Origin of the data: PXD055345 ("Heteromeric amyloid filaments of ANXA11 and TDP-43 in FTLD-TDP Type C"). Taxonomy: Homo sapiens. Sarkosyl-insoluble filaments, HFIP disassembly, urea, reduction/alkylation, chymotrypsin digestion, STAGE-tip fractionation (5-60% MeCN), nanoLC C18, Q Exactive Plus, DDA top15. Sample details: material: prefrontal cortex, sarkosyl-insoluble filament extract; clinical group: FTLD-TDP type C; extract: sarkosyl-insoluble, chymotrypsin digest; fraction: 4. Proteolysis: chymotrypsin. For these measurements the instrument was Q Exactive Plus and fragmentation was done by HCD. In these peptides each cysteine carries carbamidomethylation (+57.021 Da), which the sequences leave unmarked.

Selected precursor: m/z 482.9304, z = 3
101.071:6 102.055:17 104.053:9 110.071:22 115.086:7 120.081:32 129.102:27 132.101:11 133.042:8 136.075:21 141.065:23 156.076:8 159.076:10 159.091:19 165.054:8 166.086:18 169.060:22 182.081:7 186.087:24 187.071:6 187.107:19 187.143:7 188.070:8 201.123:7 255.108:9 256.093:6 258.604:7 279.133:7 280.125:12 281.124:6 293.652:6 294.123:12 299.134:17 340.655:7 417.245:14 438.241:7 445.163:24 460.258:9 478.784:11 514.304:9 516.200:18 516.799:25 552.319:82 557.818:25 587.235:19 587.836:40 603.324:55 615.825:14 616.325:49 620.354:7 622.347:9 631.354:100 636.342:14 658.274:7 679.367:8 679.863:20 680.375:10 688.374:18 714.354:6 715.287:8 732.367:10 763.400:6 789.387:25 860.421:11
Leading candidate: ANSAAIRAEIQRF 99%
PTMs: none
Elemental formula: C62H103N21O19
Matched intensity: 41%
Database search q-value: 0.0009
From protein: Arf-GAP with GTPase, ANK repeat and PH domain-containing protein 1 (AGAP1, Q9UPQ3)
Residues: 8-20
Matched peaks:
- 631.354: y11 2+
- 552.319: y9 2+
- 587.836: y10 2+
- 120.081: imm(F)
- 516.799: y8 2+
- 186.087: b2
- 169.060: b2-NH3
- 679.863: y12-NH3 2+
- 166.086: y1
- 688.374: y12 2+
- 102.055: imm(E)
- 255.108: b3-H2O
- 460.258: y7 2+
- 622.347: y11-H2O 2+
- 679.367: y12-H2O 2+
- 101.071: imm(Q)
- 256.093: b3-NH3